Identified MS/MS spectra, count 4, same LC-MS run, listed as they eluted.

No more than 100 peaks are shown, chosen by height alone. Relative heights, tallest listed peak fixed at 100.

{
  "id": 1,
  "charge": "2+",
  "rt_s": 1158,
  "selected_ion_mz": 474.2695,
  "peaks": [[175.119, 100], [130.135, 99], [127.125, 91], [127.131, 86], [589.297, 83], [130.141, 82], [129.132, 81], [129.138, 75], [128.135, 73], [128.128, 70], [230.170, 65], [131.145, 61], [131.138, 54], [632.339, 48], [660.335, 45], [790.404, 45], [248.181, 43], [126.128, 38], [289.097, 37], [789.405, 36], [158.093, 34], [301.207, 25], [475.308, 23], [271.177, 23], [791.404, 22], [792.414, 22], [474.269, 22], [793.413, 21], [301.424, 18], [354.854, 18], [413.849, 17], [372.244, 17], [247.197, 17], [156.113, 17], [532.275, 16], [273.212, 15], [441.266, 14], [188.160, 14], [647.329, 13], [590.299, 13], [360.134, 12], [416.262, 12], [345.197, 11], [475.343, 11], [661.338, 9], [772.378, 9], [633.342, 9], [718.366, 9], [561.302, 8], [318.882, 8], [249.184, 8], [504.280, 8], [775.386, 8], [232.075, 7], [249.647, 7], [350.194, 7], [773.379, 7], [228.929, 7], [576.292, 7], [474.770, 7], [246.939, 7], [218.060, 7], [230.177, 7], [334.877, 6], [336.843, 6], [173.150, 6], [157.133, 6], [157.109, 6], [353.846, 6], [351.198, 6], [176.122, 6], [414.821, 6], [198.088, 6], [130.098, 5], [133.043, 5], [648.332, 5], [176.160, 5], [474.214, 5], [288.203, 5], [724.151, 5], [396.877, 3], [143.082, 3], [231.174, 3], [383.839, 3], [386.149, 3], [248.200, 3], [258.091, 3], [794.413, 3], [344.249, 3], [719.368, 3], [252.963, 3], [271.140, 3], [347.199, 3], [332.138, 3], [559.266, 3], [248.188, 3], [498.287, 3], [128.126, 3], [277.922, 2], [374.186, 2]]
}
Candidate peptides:
- (+229.16)-AAC(+57.02)GALR, 99%
Calculated monoisotopic mass: 946.5221 Da
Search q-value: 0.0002
Interpreted peaks: 175.119 is y1, 130.135 is tag reporter, 127.125 is tag reporter, 127.131 is tag reporter, 589.297 is b4, 130.141 is tag reporter, 129.132 is tag reporter, 129.138 is tag reporter, 128.135 is tag reporter, 128.128 is tag reporter, 230.170 is intact tag, 131.145 is tag reporter, 131.138 is tag reporter, 632.339 is a5, 660.335 is b5, 126.128 is tag reporter, 289.097 is int AC(+57.02)G, 158.093 is y1-NH3, 301.207 is b1, 271.177 is y2-NH3, 474.269 is precursor^2, 372.244 is b2, 532.275 is b3, 273.212 is a1, 647.329 is y6, 590.299 is b4 iso1, 360.134 is int AC(+57.02)GA, 416.262 is y4, 661.338 is b5 iso1, 633.342 is a5 iso1, 561.302 is a4, 504.280 is a3, 576.292 is y5, 474.770 is precursor^2 iso1, 157.109 is y1-H2O, 176.122 is y1 iso1, 133.043 is immonium C(cam), 648.332 is y6 iso1, 288.203 is y2, 231.174 is intact tag iso1, 344.249 is a2, 559.266 is y5-NH3, 128.126 is tag reporter

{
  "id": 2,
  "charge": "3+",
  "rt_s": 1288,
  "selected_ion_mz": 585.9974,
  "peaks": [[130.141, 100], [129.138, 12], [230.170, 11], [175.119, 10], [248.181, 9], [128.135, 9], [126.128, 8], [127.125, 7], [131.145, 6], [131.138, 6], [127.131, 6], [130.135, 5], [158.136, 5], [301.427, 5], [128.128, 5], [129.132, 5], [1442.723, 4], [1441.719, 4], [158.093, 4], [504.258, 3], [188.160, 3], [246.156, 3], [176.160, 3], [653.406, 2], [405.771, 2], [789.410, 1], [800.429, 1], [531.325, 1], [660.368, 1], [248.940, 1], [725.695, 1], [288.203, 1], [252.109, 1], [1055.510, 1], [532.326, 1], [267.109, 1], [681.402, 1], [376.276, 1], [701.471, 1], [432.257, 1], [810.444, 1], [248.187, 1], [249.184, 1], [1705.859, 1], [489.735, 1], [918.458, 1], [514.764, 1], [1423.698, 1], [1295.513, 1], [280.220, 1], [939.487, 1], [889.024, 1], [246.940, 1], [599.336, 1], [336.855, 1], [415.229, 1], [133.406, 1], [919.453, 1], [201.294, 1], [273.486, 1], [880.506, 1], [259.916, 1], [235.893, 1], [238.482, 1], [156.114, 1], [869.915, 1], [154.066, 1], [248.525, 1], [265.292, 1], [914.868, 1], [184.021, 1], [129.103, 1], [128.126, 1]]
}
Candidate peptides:
- (+229.16)-K(+229.16)NHEEEVGSLR, 99%
Calculated monoisotopic mass: 1754.9681 Da
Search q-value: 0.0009
Interpreted peaks: 130.141 is tag reporter, 129.138 is tag reporter, 230.170 is intact tag, 175.119 is y1, 128.135 is tag reporter, 126.128 is tag reporter, 127.125 is tag reporter, 131.145 is tag reporter, 131.138 is tag reporter, 127.131 is tag reporter, 130.135 is tag reporter, 128.128 is tag reporter, 129.132 is tag reporter, 158.093 is y1-NH3, 789.410 is y7, 531.325 is y5, 660.368 is y6, 288.203 is y2, 1055.510 is y9, 532.326 is y5 iso1, 701.471 is b2, 432.257 is y4, 918.458 is y8, 415.229 is y4-NH3, 919.453 is y8 iso1, 128.126 is tag reporter

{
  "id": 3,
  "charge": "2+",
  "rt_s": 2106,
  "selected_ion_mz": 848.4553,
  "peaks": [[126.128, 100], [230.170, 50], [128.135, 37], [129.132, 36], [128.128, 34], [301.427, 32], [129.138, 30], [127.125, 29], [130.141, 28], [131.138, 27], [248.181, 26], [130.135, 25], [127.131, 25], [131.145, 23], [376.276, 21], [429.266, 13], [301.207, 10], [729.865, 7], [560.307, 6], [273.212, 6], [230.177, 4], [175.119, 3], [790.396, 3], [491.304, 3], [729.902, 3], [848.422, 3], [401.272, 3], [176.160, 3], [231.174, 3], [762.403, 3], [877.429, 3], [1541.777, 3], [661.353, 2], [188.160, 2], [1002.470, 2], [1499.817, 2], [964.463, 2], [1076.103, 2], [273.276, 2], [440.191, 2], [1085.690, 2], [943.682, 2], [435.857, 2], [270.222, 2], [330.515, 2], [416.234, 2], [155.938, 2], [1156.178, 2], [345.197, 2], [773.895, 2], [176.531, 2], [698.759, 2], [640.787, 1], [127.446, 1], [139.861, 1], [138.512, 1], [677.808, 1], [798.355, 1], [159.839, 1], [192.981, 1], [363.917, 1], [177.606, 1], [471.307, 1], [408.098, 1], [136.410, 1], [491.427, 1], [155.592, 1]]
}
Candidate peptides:
- (+229.16)-AQMTESSLQDK(+229.16), 99%
Calculated monoisotopic mass: 1694.8915 Da
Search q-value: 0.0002
Interpreted peaks: 126.128 is tag reporter, 230.170 is intact tag, 128.135 is tag reporter, 129.132 is tag reporter, 128.128 is tag reporter, 129.138 is tag reporter, 127.125 is tag reporter, 130.141 is tag reporter, 131.138 is tag reporter, 130.135 is tag reporter, 127.131 is tag reporter, 131.145 is tag reporter, 376.276 is y1, 429.266 is b2, 301.207 is b1, 560.307 is b3, 273.212 is a1, 790.396 is b5, 491.304 is y2, 401.272 is a2, 231.174 is intact tag iso1, 762.403 is a5, 877.429 is b6, 661.353 is b4, 964.463 is b7

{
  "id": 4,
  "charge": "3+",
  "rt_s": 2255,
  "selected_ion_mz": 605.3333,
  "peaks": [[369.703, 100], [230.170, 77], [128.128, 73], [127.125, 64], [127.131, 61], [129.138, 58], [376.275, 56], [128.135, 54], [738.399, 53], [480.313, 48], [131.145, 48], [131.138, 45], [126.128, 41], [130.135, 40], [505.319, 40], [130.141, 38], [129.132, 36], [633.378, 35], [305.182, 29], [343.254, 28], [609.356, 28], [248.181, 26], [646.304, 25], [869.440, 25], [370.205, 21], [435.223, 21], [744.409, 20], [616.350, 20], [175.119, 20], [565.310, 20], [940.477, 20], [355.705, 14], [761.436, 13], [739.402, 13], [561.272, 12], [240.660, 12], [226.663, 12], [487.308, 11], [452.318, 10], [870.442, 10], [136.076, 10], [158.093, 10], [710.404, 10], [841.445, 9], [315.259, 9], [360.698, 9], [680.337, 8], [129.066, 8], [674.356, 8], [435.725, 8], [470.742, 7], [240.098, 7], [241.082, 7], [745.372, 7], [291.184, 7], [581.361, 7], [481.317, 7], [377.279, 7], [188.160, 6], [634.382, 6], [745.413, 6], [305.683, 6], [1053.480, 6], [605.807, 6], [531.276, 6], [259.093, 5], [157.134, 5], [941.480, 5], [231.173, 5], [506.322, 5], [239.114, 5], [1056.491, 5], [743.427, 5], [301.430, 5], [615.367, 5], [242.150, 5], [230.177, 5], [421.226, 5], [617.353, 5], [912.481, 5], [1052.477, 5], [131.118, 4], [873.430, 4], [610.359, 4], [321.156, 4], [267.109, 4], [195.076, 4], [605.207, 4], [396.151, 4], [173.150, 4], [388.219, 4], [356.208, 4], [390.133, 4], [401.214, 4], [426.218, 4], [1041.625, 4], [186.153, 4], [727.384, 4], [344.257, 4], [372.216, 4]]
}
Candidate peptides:
- (+229.16)-LHEEMALQQEK(+229.16), 99%
Calculated monoisotopic mass: 1812.9810 Da
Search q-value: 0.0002
Interpreted peaks: 369.703 is b4^2, 230.170 is intact tag, 128.128 is tag reporter, 127.125 is tag reporter, 127.131 is tag reporter, 129.138 is tag reporter, 376.275 is y1, 128.135 is tag reporter, 738.399 is b4, 480.313 is b2, 131.145 is tag reporter, 131.138 is tag reporter, 126.128 is tag reporter, 130.135 is tag reporter, 505.319 is y2, 130.141 is tag reporter, 129.132 is tag reporter, 633.378 is y3, 305.182 is b3^2, 343.254 is b1, 609.356 is b3, 869.440 is b5, 370.205 is b4^2 iso1, 435.223 is b5^2, 744.409 is y4-NH3, 616.350 is y3-NH3, 940.477 is b6, 761.436 is y4, 739.402 is b4 iso1, 240.660 is b2^2, 487.308 is y2-H2O, 452.318 is a2, 870.442 is b5 iso1, 710.404 is a4, 841.445 is a5, 315.259 is a1, 360.698 is b4-H2O^2, 435.725 is b5^2 iso1, 470.742 is b6^2, 241.082 is int EE-H2O, 581.361 is a3, 481.317 is b2 iso1, 377.279 is y1 iso1, 634.382 is y3 iso1, 745.413 is y4-NH3 iso1, 305.683 is b3^2 iso1, 259.093 is int EE, 941.480 is b6 iso1, 231.173 is intact tag iso1, 506.322 is y2 iso1, 239.114 is int HE-CO, 743.427 is y4-H2O, 615.367 is y3-H2O, 242.150 is int LQ, 617.353 is y3-NH3 iso1, 912.481 is a6, 610.359 is b3 iso1, 267.109 is int HE, 396.151 is int HEE, 390.133 is int EEM, 426.218 is b5-H2O^2, 344.257 is b1 iso1, 372.216 is y4-H2O^2

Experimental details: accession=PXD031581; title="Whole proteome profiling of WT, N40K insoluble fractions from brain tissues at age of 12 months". Species: Mus musculus. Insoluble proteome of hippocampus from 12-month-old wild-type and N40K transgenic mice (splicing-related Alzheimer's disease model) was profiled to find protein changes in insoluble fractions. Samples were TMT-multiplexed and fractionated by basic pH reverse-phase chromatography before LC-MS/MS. Experimental condition: run type: fraction series; material: hippocampus; time: 12 months of age; extract: RIPA-insoluble fraction (8 M urea, 2% SDS); tmt mix: wild type and N40K transgenic; fraction: 36. Digest: trypsin. Fragmentation was carried out by HCD, with Q Exactive HF as the instrument.